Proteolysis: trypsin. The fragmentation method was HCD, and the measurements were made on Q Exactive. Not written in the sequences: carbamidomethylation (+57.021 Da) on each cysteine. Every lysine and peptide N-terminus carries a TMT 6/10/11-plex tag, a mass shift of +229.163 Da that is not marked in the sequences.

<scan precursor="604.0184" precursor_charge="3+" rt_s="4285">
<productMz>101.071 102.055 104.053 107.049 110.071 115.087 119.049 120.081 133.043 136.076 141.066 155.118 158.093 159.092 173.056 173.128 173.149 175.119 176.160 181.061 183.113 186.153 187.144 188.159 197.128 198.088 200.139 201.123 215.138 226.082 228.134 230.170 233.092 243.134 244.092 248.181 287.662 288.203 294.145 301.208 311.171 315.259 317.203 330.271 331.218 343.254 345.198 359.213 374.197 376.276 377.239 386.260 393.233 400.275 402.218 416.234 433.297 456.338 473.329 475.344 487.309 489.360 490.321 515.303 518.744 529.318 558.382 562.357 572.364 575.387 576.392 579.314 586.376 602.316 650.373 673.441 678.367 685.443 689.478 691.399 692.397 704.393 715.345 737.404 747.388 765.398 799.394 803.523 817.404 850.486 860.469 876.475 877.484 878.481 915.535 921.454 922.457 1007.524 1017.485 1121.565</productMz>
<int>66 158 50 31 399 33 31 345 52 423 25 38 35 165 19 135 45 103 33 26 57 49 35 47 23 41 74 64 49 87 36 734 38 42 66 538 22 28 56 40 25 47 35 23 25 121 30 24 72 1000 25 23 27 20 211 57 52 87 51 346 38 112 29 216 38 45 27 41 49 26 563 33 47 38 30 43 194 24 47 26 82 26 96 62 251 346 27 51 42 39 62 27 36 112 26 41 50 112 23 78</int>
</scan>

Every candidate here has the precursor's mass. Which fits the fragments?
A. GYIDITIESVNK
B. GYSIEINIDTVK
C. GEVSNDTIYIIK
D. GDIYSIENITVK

D
b and y ions that find a matching peak: 3 for A, 4 for B, 5 for C and 12 for D.

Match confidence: 99%
Identified fragments: 376.276 y1, 475.344 y2, 576.392 y3, 689.478 y4, 803.523 y5, 402.218 b2, 515.303 b3, 678.367 b4, 765.398 b5, 878.481 b6, 1007.524 b7, 1121.565 b8, 558.382 y3-18, 915.535 y6-17, 747.388 b5-18, 860.469 b6-18, 487.309 a3, 650.373 a4, 737.404 a5, 850.486 a6, 173.128 int. SI-28, 183.113 int. SI-18, 187.144 int. IT-28, 197.128 int. IT-18, 200.139 int. NI-28, 201.123 int. SI, 215.138 int. IT, 226.082 int. EN-18, 228.134 int. NI, 243.134 int. IE, 244.092 int. EN, 102.055 imm(E), 136.076 imm(Y), 230.170 tag ion